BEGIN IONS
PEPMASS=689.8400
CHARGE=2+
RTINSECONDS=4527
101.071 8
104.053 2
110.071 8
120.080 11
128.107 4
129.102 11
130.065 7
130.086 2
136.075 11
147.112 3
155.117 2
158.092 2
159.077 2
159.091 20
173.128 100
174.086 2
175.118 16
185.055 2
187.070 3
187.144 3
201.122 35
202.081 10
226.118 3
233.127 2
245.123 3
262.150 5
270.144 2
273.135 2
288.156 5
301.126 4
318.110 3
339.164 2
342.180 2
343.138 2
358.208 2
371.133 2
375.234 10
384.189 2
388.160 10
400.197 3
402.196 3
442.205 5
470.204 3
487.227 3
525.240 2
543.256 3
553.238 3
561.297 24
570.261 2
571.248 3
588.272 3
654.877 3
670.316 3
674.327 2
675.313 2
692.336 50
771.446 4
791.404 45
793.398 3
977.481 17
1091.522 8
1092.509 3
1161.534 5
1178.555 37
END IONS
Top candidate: TVSNWVMGELSR
Reliability: 0.99
Mods: none; Matched intensity: 80%; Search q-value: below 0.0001; Taxon: Nitrospira moscoviensis; Precursor neutral mass: 1377.665 Da
Ions assigned:
  175.12 y1
  262.15 y2
  375.23 y3
  561.30 y5
  692.34 y6
  791.40 y7
  977.48 y8
  1091.52 y9
  1178.56 y10
  201.12 b2
  288.16 b3
  402.20 b4
  588.27 b5
  158.09 y1-17
  245.12 y2-17
  358.21 y3-17
  674.33 y6-18
  675.31 y6-17
  1161.53 y10-17
  270.14 b3-18
  384.19 b4-18
  570.26 b5-18
  571.25 b5-17
  670.32 b6-17
  173.13 a2
  159.08 internal-GE-28
  174.09 internal-SN-28
  187.07 internal-GE
  202.08 internal-SN
  273.14 internal-NW-28
  301.13 internal-NW
  318.11 internal-MGE
  388.16 internal-SNW
  400.20 internal-NWV
  487.23 internal-VSNW
  104.05 imm(M)
  159.09 imm(W)

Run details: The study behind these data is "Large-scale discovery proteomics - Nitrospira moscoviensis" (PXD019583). Species sampled: Nitrospira moscoviensis. The sample: run type: fraction series; strain: M-1; genome: NZ_CP011801.1; material: cells; medium: NOB mineral salts medium with nitrite; setting: membrane bioreactor, steady state; extract: soluble protein fraction, high pH reversed-phase fractionated; fraction: high pH fraction 6. The protein sample was treated with trypsin for digestion. Instrument = Q Exactive.